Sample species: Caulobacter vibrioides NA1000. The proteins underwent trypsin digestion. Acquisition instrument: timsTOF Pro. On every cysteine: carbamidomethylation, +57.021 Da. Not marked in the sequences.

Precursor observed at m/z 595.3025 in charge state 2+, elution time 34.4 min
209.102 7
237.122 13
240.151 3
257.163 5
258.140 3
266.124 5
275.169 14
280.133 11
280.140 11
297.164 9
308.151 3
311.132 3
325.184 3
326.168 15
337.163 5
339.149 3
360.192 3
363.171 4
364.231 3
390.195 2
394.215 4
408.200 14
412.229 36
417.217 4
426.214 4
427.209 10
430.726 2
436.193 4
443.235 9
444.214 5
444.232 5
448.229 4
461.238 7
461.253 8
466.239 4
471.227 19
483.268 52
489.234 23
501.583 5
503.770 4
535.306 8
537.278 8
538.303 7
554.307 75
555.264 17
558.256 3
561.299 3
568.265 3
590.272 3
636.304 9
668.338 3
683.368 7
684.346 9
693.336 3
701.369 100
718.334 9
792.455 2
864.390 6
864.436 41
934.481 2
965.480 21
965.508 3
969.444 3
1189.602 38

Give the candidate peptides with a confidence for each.
[Gln->pyro-Glu]-QLTYFAAHQK (99%)

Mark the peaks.
AH internal (209.102) | y2-NH3 (258.140) | HQ internal (266.124) | y2 (275.169) | AAH internal (280.140) | b3 (326.168) | AHQ internal (337.163) | AAHQ internal (408.200) | y3 (412.229) | FAAH internal (427.209) | a4 (461.238) | y4-NH3 (466.239) | b4-H2O (471.227) | y4 (483.268) | b4 (489.234) | y5-NH3 (537.278) | y5 (554.307) | b5 (636.304) | y6-NH3 (684.346) | y6 (701.369) | y7 (864.436) | y8 (965.480) | precursor (1189.602)

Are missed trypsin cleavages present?
No, none.

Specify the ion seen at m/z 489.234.
m/z 489.234 is labelled b4, which refers to the first 4 residues (QLTY), charge 1+.

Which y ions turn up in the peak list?
y2, y3, y4, y5, y6, y7 and y8.